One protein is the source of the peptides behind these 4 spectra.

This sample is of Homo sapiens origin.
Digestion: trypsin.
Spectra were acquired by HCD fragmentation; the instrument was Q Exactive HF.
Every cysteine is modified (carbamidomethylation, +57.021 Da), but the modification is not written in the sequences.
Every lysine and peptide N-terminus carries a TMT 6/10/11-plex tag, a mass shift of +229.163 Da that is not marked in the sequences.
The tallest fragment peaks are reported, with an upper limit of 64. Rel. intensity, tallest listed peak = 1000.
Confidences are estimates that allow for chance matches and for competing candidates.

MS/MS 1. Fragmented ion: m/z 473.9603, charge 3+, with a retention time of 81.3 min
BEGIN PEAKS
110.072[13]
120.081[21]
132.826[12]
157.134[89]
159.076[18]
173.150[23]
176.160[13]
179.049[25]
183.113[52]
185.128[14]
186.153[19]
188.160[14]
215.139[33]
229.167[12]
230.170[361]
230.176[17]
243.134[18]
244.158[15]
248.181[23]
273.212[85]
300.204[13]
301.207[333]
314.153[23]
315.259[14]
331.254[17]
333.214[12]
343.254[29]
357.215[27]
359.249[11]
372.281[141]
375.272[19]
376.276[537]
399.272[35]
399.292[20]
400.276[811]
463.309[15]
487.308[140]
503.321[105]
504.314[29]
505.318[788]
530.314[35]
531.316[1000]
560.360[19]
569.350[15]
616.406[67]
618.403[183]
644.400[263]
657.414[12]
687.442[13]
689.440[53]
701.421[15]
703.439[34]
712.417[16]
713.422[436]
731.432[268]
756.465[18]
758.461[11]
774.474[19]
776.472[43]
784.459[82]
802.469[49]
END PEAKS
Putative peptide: AVMISAIEK
Certainty: 0.99
Other possibilities: n/a
Peak labels: y1 = 376.276; y2 = 505.318; y3 = 618.403; y4 = 689.440; y5 = 776.472; b1 = 301.207; b2 = 400.276; b3 = 531.316; b4 = 644.400; b5 = 731.432; b6 = 802.469; y1-NH3 = 359.249; y2-H2O = 487.308; y2-H2O++ = 244.158; y5-H2O = 758.461; b5-H2O = 713.422; b6-H2O = 784.459; a1 = 273.212; a2 = 372.281; a3 = 503.321; a4 = 616.406; a5 = 703.439; a6 = 774.474; internal AI-CO = 157.134; internal SA = 159.076; internal AI = 185.128; internal IE-CO = 215.139; internal IE = 243.134; cleaved tag = 230.170

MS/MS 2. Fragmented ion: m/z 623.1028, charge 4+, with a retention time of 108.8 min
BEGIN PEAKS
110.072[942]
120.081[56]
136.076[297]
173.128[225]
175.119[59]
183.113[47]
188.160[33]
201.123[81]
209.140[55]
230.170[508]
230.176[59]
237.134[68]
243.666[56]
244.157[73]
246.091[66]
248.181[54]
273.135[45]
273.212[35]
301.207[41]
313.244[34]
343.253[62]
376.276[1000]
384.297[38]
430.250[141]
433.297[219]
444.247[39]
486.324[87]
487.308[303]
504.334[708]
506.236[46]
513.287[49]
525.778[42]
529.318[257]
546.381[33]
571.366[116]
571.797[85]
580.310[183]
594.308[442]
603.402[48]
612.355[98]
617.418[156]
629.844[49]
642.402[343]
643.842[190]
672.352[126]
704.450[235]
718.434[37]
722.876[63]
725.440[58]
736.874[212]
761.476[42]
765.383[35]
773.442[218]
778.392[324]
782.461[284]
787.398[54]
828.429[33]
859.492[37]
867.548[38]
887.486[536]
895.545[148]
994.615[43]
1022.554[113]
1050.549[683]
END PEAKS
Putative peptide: AEVIMNYHVGETVLSLQK
Certainty: 0.99
Other possibilities: n/a
Peak labels: y1 = 376.276; y2 = 504.334; y3 = 617.418; y4 = 704.450; b1 = 301.207; b2 = 430.250; b3 = 529.318; b4 = 642.402; b5 = 773.442; b6 = 887.486; b7 = 1050.549; b8++ = 594.308; b9++ = 643.842; b10++ = 672.352; b11++ = 736.874; b12++ = 787.398; y2-H2O = 486.324; y2-NH3 = 487.308; y2-NH3++ = 244.157; b12-H2O++ = 778.392; a1 = 273.212; a6 = 859.492; a7 = 1022.554; internal TV-CO = 173.128; internal TV-H2O = 183.113; internal TV = 201.123; internal HV-CO = 209.140; internal HV = 237.134; internal MN = 246.091; imm H = 110.072; imm Y = 136.076; cleaved tag = 230.170

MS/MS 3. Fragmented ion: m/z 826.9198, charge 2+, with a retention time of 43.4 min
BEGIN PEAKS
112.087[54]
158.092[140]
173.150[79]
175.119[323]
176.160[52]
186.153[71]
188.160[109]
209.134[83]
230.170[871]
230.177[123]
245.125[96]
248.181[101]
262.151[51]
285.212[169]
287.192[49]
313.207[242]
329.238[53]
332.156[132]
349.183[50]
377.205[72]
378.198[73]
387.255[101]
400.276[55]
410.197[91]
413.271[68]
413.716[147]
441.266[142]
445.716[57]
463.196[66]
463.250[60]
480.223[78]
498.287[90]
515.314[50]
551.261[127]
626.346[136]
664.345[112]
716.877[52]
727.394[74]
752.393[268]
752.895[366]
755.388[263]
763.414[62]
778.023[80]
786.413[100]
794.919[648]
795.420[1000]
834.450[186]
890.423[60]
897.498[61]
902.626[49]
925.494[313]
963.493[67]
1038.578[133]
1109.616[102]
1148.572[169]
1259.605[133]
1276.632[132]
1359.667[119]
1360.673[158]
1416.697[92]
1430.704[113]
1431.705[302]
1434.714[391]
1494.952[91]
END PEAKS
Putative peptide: M[Oxidation]QGQEAVLAMSSR
Certainty: 0.99
Other possibilities: n/a
Peak labels: y1 = 175.119; y2 = 262.151; y3 = 349.183; y4 = 480.223; y5 = 551.261; y6 = 664.345; y7 = 763.414; y8 = 834.450; y9 = 963.493; y11 = 1148.572; y12 = 1276.632; b1 = 377.205; b6 = 890.423; y1-NH3 = 158.092; y2-NH3 = 245.125; y3-NH3 = 332.156; y4-NH3 = 463.196; y12-NH3 = 1259.605; b2-CH4SO = 441.266; b3-CH4SO = 498.287; b4-CH4SO = 626.346; b5-CH4SO = 755.388; b7-CH4SO = 925.494; b8-CH4SO = 1038.578; b9-CH4SO = 1109.616; precursor-CH4SO++ = 794.919; imm R-NH3 = 112.087; cleaved tag = 230.170; precursor-CH4SO++ isotope = 795.420

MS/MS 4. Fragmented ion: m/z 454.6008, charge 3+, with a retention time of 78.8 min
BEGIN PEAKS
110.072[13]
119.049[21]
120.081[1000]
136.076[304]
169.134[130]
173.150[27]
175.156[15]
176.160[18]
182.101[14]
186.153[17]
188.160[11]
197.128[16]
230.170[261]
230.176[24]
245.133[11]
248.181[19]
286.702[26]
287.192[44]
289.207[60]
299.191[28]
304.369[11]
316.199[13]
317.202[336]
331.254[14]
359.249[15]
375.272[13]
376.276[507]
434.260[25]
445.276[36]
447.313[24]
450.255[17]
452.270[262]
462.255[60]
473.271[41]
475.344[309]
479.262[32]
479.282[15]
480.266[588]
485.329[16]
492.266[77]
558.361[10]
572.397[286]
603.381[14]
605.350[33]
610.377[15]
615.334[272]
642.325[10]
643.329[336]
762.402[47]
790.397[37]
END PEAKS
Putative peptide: SYYFPVK
Certainty: 0.99
Other possibilities: n/a
Peak labels: y1 = 376.276; y2 = 475.344; y3 = 572.397; y3++ = 286.702; b1 = 317.202; b2 = 480.266; b3 = 643.329; b4 = 790.397; y1-NH3 = 359.249; b2-H2O = 462.255; a1 = 289.207; a2 = 452.270; a3 = 615.334; a4 = 762.402; internal PV-CO = 169.134; internal PV = 197.128; imm F = 120.081; imm Y = 136.076; cleaved tag = 230.170

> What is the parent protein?
Splicing factor 3B subunit 3 (SF3B3, Q15393).

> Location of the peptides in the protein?
AVMISAIEK (129-137), MQGQEAVLAMSSR (706-718), AEVIMNYHVGETVLSLQK (1089-1106), SYYFPVK (1165-1171).

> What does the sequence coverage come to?
They cover 4% of the protein, 47 of its 1217 residues.